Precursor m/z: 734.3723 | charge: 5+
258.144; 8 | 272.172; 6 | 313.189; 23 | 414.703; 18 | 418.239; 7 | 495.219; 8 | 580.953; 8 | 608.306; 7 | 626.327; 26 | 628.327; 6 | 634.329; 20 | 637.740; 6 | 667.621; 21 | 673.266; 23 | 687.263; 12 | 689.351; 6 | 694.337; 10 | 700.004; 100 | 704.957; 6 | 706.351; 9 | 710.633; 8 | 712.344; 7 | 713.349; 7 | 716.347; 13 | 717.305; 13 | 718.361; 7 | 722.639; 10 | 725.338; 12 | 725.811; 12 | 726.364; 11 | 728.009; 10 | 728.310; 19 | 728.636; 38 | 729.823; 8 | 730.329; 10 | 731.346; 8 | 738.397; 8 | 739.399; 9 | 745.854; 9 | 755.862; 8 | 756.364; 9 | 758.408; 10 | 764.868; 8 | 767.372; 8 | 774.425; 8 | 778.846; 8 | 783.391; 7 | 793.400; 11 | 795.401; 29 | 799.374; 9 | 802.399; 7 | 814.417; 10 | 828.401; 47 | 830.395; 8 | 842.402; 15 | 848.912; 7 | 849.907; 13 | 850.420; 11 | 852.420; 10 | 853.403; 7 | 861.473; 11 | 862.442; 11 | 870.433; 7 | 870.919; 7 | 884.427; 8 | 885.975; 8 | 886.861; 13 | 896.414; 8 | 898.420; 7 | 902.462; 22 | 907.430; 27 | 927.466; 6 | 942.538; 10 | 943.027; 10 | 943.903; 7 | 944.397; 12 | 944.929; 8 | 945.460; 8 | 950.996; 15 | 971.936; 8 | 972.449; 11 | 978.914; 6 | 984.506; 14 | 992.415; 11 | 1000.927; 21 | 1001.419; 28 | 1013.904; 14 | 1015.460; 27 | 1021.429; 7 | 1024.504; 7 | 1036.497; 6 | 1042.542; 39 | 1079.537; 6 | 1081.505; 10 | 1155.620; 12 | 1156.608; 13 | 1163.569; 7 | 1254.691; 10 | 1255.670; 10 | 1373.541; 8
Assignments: 774.425 -> y(7), 861.473 -> y(8), 1163.569 -> y(10), 689.351 -> y(12)++, 902.462 -> y(16)++, 950.996 -> y(17)++, 634.329 -> y(17)+++, 764.868 -> b(15)++, 848.912 -> b(17)++, 884.427 -> b(18)++, 712.344 -> b(14)-H2O++, 755.862 -> b(15)-H2O++, 756.364 -> b(15)-NH3++
ID: LPSNSLGFTATHNTSPAAPPTEVTIC(pam)QSSEVSKPK [tentative, 60%] / something else [tentative, 40%]

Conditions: Sample origin: Homo sapiens. The study examines how H3.3K27M oncohistones drive CREB5/ID1 expression to sustain stem-like states in diffuse intrinsic pontine glioma (DIPG) cells, and how CREB5 works with the chromatin remodeler BRG1. This dataset is an anti-Flag immunoprecipitation mass spectrometry experiment in DIPG cells, comparing a Flag-tagged bait with an empty vector control. For digestion, trypsin was used. For these measurements the instrument was Q Exactive HF and fragmentation was done by HCD.